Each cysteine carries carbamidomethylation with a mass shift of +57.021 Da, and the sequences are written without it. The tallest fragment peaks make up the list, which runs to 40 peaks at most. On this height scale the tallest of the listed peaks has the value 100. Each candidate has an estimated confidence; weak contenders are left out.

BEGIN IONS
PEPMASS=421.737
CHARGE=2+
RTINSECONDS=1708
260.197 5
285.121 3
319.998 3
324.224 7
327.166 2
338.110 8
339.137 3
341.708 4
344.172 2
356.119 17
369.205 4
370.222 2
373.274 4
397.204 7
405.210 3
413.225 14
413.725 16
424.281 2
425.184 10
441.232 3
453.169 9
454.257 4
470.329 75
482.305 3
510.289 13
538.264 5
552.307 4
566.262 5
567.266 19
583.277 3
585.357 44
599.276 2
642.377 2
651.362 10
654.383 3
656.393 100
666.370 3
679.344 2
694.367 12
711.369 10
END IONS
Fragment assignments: 656.393 y6, 470.329 y4, 585.357 y5, 413.225 precursor-NH3++, 397.204 int(ADPL), 324.224 int(PLL), 260.197 y2, 373.274 y3, 583.277 b5
Best candidate: WADPLLK - 99%
PTMs: none; Molecular formula: C41H63N9O10; Explained intensity: 58%; Backbone bonds with an ion: 5 of 6; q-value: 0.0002; Protein: AAA+ ATPase domain-containing protein (PDIGIT_LOCUS6185, A0A9W4UD28); Location: 684-690; Organism: Periconia digitata; Measured neutral mass: 841.459 Da; Residues whose order the peaks leave open: L6-K7

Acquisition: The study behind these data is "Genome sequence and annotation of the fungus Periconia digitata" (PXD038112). Biological source: Periconia digitata. Sample conditions: strain: Y3 (CNCM I-4278); material: mycelium. Enzyme: trypsin. Data acquired on timsTOF Pro.